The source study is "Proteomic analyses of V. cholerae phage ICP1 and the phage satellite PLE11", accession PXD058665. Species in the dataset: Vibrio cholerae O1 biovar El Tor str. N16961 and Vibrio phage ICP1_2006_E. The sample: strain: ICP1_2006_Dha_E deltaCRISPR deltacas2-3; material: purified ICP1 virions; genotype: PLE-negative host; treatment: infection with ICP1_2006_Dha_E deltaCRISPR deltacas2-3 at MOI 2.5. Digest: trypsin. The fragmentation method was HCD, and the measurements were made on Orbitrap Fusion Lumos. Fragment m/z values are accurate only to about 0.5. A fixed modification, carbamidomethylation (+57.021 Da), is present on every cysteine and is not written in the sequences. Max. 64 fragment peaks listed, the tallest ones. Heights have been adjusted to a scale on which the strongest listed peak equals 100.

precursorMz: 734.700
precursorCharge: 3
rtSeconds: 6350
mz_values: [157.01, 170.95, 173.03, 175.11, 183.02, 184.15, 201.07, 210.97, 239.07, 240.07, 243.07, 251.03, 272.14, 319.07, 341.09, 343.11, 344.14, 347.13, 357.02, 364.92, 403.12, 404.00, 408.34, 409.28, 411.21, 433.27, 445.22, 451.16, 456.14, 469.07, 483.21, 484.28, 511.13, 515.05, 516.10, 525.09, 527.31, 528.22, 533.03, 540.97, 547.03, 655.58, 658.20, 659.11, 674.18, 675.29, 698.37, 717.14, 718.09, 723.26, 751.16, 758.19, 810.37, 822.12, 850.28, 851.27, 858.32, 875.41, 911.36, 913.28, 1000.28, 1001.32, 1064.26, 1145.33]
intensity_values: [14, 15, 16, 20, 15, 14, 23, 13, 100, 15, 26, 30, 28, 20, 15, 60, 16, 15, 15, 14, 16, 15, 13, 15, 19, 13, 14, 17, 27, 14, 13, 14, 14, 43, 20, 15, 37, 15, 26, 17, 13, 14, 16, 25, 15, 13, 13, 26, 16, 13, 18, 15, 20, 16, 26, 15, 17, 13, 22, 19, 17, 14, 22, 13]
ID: ARM[Oxidation]GDFGVVDYTSLM[Oxidation]ALAPR
Certainty: 0.99
Protein: Putative major head protein (ORF122, F1D1E5)
Precursor neutral mass: 2201.078 Da
Residues whose order the peaks leave open: A1-D5, F6-G7, V9-D10, Y11-L14
Interpreted peaks: 157.01 [y1-H2O], 175.11 [y1], 210.97 [b2-NH3], 272.14 [y2], 343.11 [y3], 347.13 [a3], 357.02 [b3-H2O], 456.14 [y4], 527.31 [y5], 528.22 [y5 M+1], 533.03 [b10++], 547.03 [b5], 674.18 [y6], 751.16 [b7], 850.28 [b8], 851.27 [b8 M+1], 1064.26 [b10]